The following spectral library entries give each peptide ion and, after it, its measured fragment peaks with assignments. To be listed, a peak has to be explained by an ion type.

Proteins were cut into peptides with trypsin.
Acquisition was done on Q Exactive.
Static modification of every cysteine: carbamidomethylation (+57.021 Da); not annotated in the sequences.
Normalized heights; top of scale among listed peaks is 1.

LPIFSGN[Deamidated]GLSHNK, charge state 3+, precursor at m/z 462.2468
* 110.07	0.28 imm. H
* 117.07	0.02 int. SG-CO
* 120.08	1.00 imm. F
* 129.10	0.19 y1-H2O
* 130.09	0.09 y1-NH3
* 145.06	0.08 int. SG
* 147.11	0.11 y1
* 173.06	0.04 int. GN[Deamidated]
* 173.13	0.02 int. LS-CO
* 183.15	0.81 a2
* 197.10	0.03 int. SH-CO
* 201.12	0.04 int. LS
* 207.11	0.24 int. FS-CO
* 211.14	0.37 b2
* 217.10	0.03 int. FS-H2O
* 225.10	0.20 int. SH
* 235.11	0.09 int. FS
* 244.13	0.05 y2-NH3
* 252.11	0.09 int. HN
* 261.16	0.26 y2
* 328.18	0.05 y6^2+
* 339.14	0.07 int. SHN
* 358.21	0.03 int. PIF
* 381.19	0.03 y3-NH3
* 385.69	0.06 y7^2+
* 398.22	0.12 y3
* 445.25	0.03 int. PIFS
* 457.72	0.02 y9^2+
* 468.22	0.03 y4-NH3
* 485.25	0.37 y4
* 531.25	0.03 y10^2+
* 598.33	0.02 y5
* 655.36	0.19 y6
* 770.38	0.08 y7
* 809.38	0.02 y8-H2O
* 827.41	0.14 y8
* 896.41	0.06 y9-H2O
* 914.43	0.23 y9
* 1061.50	0.06 y10
How sure: 99%